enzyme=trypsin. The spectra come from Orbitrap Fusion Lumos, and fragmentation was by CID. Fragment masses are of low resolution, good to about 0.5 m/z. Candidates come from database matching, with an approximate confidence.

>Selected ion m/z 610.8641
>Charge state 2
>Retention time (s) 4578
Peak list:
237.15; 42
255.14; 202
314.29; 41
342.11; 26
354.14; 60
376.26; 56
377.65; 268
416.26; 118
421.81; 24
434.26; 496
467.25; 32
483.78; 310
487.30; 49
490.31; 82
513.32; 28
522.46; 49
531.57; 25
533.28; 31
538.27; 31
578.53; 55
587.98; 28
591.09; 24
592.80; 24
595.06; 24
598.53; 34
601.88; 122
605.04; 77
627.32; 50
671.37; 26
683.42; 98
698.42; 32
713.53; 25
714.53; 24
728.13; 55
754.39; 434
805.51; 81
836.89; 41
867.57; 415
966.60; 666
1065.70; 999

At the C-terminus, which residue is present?
That is histidine (H).

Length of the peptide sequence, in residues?
10 amino acid residues.

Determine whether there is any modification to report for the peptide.
Yes, modified as follows: a TMT 6/10/11-plex tag on the N-terminus.

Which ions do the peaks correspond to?
  255.14 y2
  354.14 y3
  467.25 y4
  538.27 y5
  805.51 y8
  416.26 b2
  487.30 b3
  683.42 b5
  754.39 b6
  867.57 b7
  966.60 b8
  1065.70 b9
  237.15 y2-H2O
  601.88 prec-H2O++

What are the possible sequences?
[+229.1629]-ADAPVALVVH, probability 0.99

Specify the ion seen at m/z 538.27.
m/z 538.27 = y5; the last 5 residues (ALVVH), charge 1+.

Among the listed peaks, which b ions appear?
b2, b3, b5, b6, b7, b8 and b9.

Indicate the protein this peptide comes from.
Zinc phosphodiesterase ELAC protein 2 (ELAC2, Q9BQ52), residues 333 to 342.